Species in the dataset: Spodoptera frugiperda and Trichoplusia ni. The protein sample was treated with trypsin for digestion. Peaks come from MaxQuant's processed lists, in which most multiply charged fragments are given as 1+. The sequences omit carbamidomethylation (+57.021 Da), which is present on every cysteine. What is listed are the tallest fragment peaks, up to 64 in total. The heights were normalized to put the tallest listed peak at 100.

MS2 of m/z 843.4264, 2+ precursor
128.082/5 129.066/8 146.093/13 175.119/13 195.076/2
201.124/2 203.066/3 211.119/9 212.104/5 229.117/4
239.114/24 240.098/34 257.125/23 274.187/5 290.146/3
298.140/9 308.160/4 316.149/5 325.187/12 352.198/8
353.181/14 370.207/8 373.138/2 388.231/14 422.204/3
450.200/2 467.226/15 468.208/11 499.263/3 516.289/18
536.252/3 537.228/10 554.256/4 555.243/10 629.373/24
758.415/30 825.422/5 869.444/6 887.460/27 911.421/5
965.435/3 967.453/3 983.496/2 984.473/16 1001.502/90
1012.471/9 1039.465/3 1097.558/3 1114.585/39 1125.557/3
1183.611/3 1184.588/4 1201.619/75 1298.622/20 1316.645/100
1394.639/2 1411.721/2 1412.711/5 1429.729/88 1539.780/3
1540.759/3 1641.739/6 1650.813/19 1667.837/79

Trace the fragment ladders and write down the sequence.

For the precursor at m/z 843.4264 in charge state 2+, the neutral mass is 1684.838 Da.

Reading the y ions from the C-terminus, with water plus a proton (19.018) as the start:
y1 175.119: +156.101 = R
y2 274.187: +99.068 = V
y3 388.231: +114.044 = N
y4 516.289: +128.058 = Q
y5 629.373: +113.084 = L/I
y6 758.415: +129.042 = E
y7 887.460: +129.045 = E
y8 1001.502: +114.042 = N
y9 1114.585: +113.083 = L/I
y10 1201.619: +87.034 = S
y11 1316.645: +115.026 = D
y12 1429.729: +113.084 = L/I
Beyond the last y ion, up to the whole peptide (MH+): 256.12 = perhaps Q + Q

The b-ion series, read from the N-terminus, with a start of 1.007 (one proton):
b2 257.125: +256.118 = perhaps Q + Q
b3 370.207: +113.082 = L/I
b? 1298.622: +928.415 = residues left unassigned
Delta (MH+ - H2O - last b): 369.21 = residues left unassigned

These singly charged ions give only part of the sequence: <256.118>LDSLNEELQNVR. Each L may be isoleucine.

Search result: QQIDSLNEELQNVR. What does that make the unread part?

QQ weighs 256.117, for the gap of 256.118.
The peptide's calculated mass is 1684.838 Da.

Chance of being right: 99%
Interpreted peaks:
y11 1316.645
y8 1001.502
y12 1429.729
y10 1201.619
y9 1114.585
b2-NH3 240.098
y6 758.415
y7 887.460
b2-H2O 239.114
y5 629.373
b2 257.125
b11 1298.622
y4 516.289
y8-NH3 984.473
b4-H2O 467.226
b3-NH3 353.181
y3 388.231
y1 175.119
b4-NH3 468.208
b5-NH3 555.243
int(IDS-H2O) 298.140
b3 370.207
b3-H2O 352.198
y7-H2O 869.444
y2 274.187
int(IDS) 316.149
y12-NH3 1412.711
y10-NH3 1184.588
int(ID) 229.117
b5-H2O 554.256
y10-H2O 1183.611
y4-NH3 499.263
int(DS) 203.066
y9-NH3 1097.558
b9-H2O 1039.465
y13-H2O 1539.780
y13-NH3 1540.759
y12-H2O 1411.721
int(NEE) 373.138
y8-H2O 983.496
int(SL) 201.124